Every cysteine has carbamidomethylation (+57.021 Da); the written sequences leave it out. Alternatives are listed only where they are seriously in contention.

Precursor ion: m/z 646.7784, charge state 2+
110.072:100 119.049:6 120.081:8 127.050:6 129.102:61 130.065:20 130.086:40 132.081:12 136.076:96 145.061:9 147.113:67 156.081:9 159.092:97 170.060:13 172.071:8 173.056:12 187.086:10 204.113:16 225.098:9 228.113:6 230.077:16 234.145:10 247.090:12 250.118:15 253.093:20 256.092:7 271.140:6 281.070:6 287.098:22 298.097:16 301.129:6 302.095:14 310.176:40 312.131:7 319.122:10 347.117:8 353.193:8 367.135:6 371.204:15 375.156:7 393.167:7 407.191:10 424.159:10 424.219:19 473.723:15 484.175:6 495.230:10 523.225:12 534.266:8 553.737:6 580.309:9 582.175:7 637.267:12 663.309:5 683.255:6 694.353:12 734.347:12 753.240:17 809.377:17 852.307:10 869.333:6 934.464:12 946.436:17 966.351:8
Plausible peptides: {"WCHDNGVNYK": "99%"}
Chemical formula: C56H77N17O17S
Calculated monoisotopic mass: 1291.5404 Da
Error: +1.4 ppm
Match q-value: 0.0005
Protein match: Fibronectin (FN1, Q28377)
Protein positions: 2341-2350
Residues whose order the peaks leave open: G6-V7
Explained peaks: {"y1": 147.113, "y2": 310.176, "y3": 424.219, "y5": 580.309, "y6": 694.353, "y7": 809.377, "y8": 946.436, "y8++": 473.723, "y9++": 553.737, "b2": 347.117, "b3": 484.175, "b7": 869.333, "y1-H2O": 129.102, "y1-NH3": 130.086, "y3-NH3": 407.191, "b6-NH3": 753.240, "b7-NH3": 852.307, "b8-NH3": 966.351, "a2": 319.122, "int(NG)": 172.071, "int(HD-CO)": 225.098, "int(HD)": 253.093, "int(NGV)": 271.140, "int(CH)": 298.097, "int(HDN)": 367.135, "int(HDNG)": 424.159, "imm H": 110.072, "imm Y": 136.076, "imm W": 159.092}
Probable co-eluting peptide: DGGGASLAEYHSK, 2+, precursor 646.30. Ions: b2 173.056, b3 230.077, y2 234.145, b4 287.098, y3 371.204, y4 534.266, y5 663.309, y6 734.347, y8 934.464

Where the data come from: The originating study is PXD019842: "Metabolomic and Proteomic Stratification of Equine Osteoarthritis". Organism(s): Equus caballus. Conditions of this sample: material: synovial fluid; extract: ProteoMiner depleted. Peptides were generated by digestion with trypsin. Instrument: Q Exactive.